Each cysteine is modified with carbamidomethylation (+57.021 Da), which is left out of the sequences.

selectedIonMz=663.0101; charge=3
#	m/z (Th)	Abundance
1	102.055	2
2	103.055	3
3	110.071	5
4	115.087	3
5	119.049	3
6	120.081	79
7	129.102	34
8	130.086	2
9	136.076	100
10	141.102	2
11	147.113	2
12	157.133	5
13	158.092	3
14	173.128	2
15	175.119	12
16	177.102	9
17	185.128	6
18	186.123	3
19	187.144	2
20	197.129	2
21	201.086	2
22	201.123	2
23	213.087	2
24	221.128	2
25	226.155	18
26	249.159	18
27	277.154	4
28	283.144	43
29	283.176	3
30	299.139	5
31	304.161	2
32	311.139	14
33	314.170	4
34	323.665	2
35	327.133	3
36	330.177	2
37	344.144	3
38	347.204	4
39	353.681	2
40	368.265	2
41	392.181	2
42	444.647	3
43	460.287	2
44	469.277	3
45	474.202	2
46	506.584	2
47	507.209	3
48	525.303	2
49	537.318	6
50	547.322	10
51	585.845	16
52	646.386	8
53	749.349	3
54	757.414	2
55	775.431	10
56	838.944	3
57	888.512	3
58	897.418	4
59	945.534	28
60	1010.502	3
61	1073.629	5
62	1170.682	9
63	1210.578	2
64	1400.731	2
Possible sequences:
1) FYYIDDPKGLEVSITAR (prob. 99%)
Mods: none
Formula: C92H139N21O28
Calculated mass: 1986.0098 Da
Precursor error: -0.7 ppm
Cleavages seen: 13 of 16
Precursor neutral mass: 1986.008 Da
Identified fragments:
102.055	Imm-E
120.081	Imm-F
136.076	Imm-Y
158.092	y1-17
173.128	internal SI-28
175.119	y1
186.123	internal KG
201.123	internal SI
213.087	internal DP
226.155	internal PK
249.159	internal YI-28
277.154	internal YI
283.144	a2
283.176	internal PKG
299.139	internal YY-28
311.139	b2
327.133	internal YY
330.177	y3-17
344.144	internal IDD
347.204	y3
392.181	internal YID
460.287	y4
474.202	b3
507.209	internal YIDD
525.303	internal PKGLE
537.318	y10(2+)
547.322	y5
585.845	y11(2+)
646.386	y6
757.414	y14(2+)
775.431	y7
838.944	y15(2+)
888.512	y8
945.534	y9
1073.629	y10
1170.682	y11
1400.731	y13

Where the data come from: The analysed material came from Rattus norvegicus. Proteins were proteolysed with trypsin.